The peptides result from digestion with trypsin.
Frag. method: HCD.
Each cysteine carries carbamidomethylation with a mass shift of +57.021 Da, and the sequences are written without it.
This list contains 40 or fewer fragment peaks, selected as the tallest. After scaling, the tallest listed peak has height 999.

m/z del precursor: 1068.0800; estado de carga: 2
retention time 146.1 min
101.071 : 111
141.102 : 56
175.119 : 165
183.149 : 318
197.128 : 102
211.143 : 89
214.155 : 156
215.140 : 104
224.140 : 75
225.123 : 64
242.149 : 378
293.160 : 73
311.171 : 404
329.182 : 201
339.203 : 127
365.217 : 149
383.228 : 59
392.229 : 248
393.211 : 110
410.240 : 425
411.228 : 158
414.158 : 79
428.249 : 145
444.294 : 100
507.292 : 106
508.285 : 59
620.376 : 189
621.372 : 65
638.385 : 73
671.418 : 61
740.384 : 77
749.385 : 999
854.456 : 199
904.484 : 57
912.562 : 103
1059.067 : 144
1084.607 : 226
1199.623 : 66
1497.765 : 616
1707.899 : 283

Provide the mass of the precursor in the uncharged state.
The calculation (m/z − 1.00728) × 2 returns 2134.145 Da.

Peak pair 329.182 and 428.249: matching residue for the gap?
The distance between the peaks is 99.067, which fits the residue mass of valine (V), 99.068.

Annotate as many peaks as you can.
175.119 -> y1+; 444.294 -> y4+; 671.418 -> y6+; 912.562 -> y8+; 1084.607 -> y10+; 1199.623 -> y11+; 1497.765 -> y15+; 749.385 -> y15++; 1707.899 -> y17+; 854.456 -> y17++; 242.149 -> b2+; 329.182 -> b3+; 428.249 -> b4+; 638.385 -> b6+; 740.384 -> y15-H2O++; 224.140 -> b2-H2O+; 225.123 -> b2-NH3+; 311.171 -> b3-H2O+; 410.240 -> b4-H2O+; 411.228 -> b4-NH3+; 507.292 -> b5-H2O+; 620.376 -> b6-H2O+; 101.071 -> a1+; 214.155 -> a2+; 1059.067 -> precursor-H2O++; 183.149 -> int. PI-CO; 197.128 -> int. VP; 211.143 -> int. PI; 365.217 -> int. PIPG; 414.158 -> int. PGGSN(deam)

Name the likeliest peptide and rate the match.
  QLSVPIPGGSN(deam)GDIQQVGVIR - 0.99

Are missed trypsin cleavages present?
Zero missed sites.

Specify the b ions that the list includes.
b2, b3, b4 and b6.

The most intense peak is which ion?
m/z 749.385 is identified as y15++, representing the last 15 residues (PGGSNGDIQQVGVIR), charge 2+.